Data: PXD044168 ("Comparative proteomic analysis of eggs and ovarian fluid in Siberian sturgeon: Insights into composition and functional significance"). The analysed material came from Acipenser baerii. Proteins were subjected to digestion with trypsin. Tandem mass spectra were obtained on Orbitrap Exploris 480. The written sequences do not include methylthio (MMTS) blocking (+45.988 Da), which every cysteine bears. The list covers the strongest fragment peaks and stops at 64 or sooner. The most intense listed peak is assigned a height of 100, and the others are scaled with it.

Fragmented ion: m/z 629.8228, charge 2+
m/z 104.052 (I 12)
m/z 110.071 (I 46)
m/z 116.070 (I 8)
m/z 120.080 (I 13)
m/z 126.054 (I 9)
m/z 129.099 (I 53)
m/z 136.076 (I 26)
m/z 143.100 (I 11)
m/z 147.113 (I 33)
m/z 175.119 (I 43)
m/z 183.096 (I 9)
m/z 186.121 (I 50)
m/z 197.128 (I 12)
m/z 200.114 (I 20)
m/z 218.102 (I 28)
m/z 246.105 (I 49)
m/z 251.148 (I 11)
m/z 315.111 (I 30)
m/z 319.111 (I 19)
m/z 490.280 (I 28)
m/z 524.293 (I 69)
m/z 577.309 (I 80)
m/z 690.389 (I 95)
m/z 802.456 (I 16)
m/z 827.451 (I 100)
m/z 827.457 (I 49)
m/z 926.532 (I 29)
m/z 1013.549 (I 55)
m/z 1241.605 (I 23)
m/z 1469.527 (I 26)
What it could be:
  NMSVHLSPAFR (99%)
Modifications: none | Mass error: +1.8 ppm | Explained intensity: 52% | Cleavages seen: 7 of 10 | From protein: Small ribosomal subunit protein uS17 (rps11, A0AAD8FSZ4) | Observed mass: 1257.631 Da
Annotation: [(175.12, "y1"), (490.28, "y4"), (577.31, "y5"), (690.39, "y6"), (827.45, "y7"), (926.53, "y8"), (1013.55, "y9"), (315.11, "b3-H2O"), (251.15, "int. HL"), (104.05, "immonium M"), (110.07, "immonium H"), (120.08, "immonium F")]